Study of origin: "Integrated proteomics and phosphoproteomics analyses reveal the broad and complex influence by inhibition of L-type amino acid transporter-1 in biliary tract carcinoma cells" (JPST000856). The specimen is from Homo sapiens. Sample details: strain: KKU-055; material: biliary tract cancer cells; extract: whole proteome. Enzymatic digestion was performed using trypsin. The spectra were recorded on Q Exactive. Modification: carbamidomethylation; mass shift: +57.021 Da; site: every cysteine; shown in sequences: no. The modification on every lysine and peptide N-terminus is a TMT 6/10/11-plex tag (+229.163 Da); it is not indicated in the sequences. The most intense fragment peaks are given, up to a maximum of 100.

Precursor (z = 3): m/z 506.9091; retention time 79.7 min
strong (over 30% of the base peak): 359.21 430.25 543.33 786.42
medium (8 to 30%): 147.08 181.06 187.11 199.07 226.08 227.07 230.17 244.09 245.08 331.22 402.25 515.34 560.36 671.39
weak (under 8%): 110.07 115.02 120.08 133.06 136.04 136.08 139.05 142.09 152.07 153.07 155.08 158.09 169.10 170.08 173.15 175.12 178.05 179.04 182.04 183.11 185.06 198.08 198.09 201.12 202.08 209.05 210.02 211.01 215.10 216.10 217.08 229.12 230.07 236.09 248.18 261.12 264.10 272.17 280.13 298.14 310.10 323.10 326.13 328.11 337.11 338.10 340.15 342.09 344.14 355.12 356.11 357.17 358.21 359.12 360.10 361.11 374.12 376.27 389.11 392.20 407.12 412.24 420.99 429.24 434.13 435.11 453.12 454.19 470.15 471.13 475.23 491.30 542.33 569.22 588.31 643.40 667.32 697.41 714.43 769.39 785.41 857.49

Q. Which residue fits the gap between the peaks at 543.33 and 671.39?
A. The match is glutamine (Q): gap 128.06, residue mass 128.06.

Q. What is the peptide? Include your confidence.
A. EALQDVEDENQ [99%]

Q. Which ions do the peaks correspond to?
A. 147.08 is y1 | 187.11 is internal-DV-CO | 201.12 is internal-VE-CO | 215.10 is internal-DV | 217.08 is internal-ED-CO | 227.07 is internal-ED-H2O | 229.12 is internal-VE | 230.17 is tag ion | 244.09 is y2-NH3 | 245.08 is internal-ED | 261.12 is y2 | 326.13 is y8+++ | 331.22 is a1 | 344.14 is internal-DVE | 356.11 is internal-EDE-H2O | 357.17 is internal-LQD | 359.12 is internal-DEN | 359.21 is b1 | 374.12 is internal-EDE | 402.25 is a2 | 412.24 is b2-H2O | 430.25 is b2 | 515.34 is a3 | 543.33 is b3 | 643.40 is a4 | 671.39 is b4 | 769.39 is b5-NH3 | 786.42 is b5